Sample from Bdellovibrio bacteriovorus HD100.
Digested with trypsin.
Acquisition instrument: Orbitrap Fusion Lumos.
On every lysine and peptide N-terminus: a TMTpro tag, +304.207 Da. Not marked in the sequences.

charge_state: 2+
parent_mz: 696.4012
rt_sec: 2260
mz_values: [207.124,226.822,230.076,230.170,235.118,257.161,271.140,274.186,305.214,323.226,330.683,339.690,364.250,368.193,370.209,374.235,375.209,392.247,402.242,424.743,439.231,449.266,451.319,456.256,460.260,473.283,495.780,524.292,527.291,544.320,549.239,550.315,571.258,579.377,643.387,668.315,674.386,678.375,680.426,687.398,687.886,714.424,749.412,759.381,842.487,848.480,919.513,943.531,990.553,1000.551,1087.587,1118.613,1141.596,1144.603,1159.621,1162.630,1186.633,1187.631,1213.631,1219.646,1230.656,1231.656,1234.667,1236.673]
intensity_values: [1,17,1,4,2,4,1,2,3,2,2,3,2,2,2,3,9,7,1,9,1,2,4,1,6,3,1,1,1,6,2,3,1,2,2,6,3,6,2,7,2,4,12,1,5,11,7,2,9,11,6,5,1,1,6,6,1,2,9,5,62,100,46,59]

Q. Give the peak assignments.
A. 274.186 (y2 +VR); 402.242 (y3 +Q); 473.283 (y4 +A); 544.320 (y5 +A); 643.387 (y6 +V); 714.424 (y7 +A); 842.487 (y8 +Q); 943.531 (y9 +T); 1000.551 (y10 +G); 392.247 (b1 +S); 449.266 (b2 +G); 550.315 (b3 +T); 678.375 (b4 +Q); 749.412 (b5 +A); 848.480 (b6 +V); 919.513 (b7 +A); 990.553 (b8 +A); 1118.613 (b9 +Q); 257.161 (y2-17); 456.256 (y4-17); 527.291 (y5-17); 364.250 (a1); 687.398 (precursor-18(2+)); 687.886 (precursor-17(2+)); 271.140 (int(AAQ)); 370.209 (int(QAVA)); 305.214 (intact tag)

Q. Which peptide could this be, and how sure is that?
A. SGTQAVAAQVR
P(correct): 0.99
Also possible: none

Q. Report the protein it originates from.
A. Rhs family protein (rhs, Q6MQX4), residues 468 to 478.

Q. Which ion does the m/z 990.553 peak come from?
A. Ion b8 is the peak at m/z 990.553: the first 8 residues (SGTQAVAA), charge 1+.